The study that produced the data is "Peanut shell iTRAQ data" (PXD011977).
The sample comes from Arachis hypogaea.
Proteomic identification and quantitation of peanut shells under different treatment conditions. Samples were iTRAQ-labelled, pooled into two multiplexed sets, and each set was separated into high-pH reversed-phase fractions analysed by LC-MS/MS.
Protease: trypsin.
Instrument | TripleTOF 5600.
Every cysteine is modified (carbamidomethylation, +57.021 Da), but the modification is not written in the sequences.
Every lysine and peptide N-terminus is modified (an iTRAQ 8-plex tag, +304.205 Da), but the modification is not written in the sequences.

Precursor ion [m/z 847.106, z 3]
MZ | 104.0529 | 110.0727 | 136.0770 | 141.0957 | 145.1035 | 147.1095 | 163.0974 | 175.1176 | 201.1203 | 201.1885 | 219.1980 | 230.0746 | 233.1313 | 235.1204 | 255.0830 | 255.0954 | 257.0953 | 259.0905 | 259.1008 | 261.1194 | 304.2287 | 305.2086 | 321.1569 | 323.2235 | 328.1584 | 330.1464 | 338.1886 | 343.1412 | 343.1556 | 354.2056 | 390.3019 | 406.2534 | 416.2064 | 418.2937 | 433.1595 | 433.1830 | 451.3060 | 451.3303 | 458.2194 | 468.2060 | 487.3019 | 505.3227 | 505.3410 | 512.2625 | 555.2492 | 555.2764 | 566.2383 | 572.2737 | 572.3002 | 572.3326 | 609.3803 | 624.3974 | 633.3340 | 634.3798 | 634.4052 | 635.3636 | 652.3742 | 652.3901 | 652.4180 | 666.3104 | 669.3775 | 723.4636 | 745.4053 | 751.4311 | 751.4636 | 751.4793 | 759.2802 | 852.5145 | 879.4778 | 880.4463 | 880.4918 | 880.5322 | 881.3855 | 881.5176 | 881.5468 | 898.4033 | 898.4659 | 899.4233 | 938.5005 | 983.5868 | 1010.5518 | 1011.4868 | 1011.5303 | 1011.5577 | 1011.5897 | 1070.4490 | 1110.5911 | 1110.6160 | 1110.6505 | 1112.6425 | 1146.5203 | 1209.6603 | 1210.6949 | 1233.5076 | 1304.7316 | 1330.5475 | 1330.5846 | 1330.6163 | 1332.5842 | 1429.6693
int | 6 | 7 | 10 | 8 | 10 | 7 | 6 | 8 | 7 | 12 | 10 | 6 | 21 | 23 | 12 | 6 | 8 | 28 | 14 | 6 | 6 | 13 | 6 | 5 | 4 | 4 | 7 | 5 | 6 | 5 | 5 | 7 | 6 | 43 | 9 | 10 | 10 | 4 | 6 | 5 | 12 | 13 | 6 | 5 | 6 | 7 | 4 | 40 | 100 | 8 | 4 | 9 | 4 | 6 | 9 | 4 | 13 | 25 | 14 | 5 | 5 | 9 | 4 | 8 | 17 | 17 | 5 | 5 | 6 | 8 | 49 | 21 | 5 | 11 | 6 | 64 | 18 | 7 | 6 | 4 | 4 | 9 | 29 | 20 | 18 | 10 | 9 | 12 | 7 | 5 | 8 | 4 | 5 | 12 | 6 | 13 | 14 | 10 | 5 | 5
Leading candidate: LSFVEMVVPYGDPNDPHYR
How sure: confident, 99%
Modified residues: only the fixed ones
Monoisotopic mass: 2538.2520 Da
Precursor neutral mass: 2538.296 Da
Ion assignments: 104.0529 (immonium M), 110.0727 (immonium H), 136.0770 (immonium Y), 175.1176 (y1), 230.0746 (ND internal), 261.1194 (PY internal), 305.2086 (tag ion), 321.1569 (y2-NH3), 338.1886 (y2), 390.3019 (a1), 418.2937 (b1), 458.2194 (y3-NH3), 505.3227 (b2), 555.2764 (y4-NH3), 572.3002 (y4), 624.3974 (a3), 634.3798 (b3-H2O), 652.3901 (b3), 723.4636 (a4), 751.4636 (b4), 880.4918 (b5), 881.3855 (y7-NH3), 898.4033 (y7), 1011.5577 (b6), 1070.4490 (y9), 1110.6160 (b7), 1209.6603 (b8), 1233.5076 (y10), 1330.5846 (y11), 1429.6693 (y12)